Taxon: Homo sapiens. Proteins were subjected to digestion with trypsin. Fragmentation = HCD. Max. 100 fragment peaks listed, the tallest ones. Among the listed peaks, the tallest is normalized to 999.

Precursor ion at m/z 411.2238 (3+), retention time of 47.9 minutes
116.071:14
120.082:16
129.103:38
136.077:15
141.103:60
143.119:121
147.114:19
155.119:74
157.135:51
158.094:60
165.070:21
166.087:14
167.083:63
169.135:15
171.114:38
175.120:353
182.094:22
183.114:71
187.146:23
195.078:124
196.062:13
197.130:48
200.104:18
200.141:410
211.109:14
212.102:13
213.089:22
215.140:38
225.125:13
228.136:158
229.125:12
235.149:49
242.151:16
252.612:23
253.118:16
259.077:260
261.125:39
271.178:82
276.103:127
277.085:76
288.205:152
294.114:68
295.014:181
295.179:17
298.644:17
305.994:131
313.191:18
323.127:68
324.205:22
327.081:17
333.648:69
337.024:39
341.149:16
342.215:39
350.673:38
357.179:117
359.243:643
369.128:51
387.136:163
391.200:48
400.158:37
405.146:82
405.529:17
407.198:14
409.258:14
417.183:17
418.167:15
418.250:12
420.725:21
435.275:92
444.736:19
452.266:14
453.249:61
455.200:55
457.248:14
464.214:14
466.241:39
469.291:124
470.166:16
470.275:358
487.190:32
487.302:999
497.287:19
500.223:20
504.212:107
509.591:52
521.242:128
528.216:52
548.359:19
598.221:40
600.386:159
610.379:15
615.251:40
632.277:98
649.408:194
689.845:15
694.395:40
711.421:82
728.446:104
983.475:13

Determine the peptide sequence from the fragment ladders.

The precursor at m/z 411.2238, charge 3+, has a neutral mass of 1230.650 Da.

In the y series, reading runs from the C-terminus and begins at water plus a proton (19.018):
y1 175.120: +156.102 = R
y2 288.205: +113.085 = L/I
y3 359.243: +71.038 = A
y4 487.302: +128.059 = Q
y5 600.386: +113.084 = L/I
y6 728.446: +128.060 = Q
Remaining mass between the last y ion and MH+: 503.21 = a gap, left open

b ladder as read from the N-terminus, with a proton (1.007) as the base:
b2 228.136: +227.129 = perhaps A + R, or L/I + N, or Q + V (order unknown)
b3 357.179: +129.043 = E
b4 504.212: +147.033 = M(+15.99)
b5 632.277: +128.065 = Q

The steps fix [gap 227.129]EM[Oxidation]QLQALR, where a mass stands for residues that they leave open. Leu and Ile weigh the same, so both are written L.

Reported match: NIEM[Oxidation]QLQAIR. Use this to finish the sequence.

NI accounts for the 227.129 gap (calc. 227.127).
Its calculated mass is 1230.639 Da, and the precursor gives 1230.650.

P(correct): 0.99
Assignments: {"158.094": "y1-NH3", "175.120": "y1", "200.104": "internal QA", "200.141": "a2", "211.109": "b2-NH3", "228.136": "b2", "242.151": "internal QL", "259.077": "internal EM[Oxidation]-H2O", "271.178": "y2-NH3", "276.103": "internal M[Oxidation]Q", "277.085": "internal EM[Oxidation]", "288.205": "y2", "313.191": "internal LQA", "342.215": "y3-NH3", "357.179": "b3", "359.243": "y3", "387.136": "internal EM[Oxidation]Q-H2O", "405.146": "internal EM[Oxidation]Q", "469.291": "y4-H2O", "470.275": "y4-NH3", "487.190": "b4-NH3", "487.302": "y4", "504.212": "b4", "600.386": "y5", "615.251": "b5-NH3", "632.277": "b5", "711.421": "y6-NH3", "728.446": "y6"}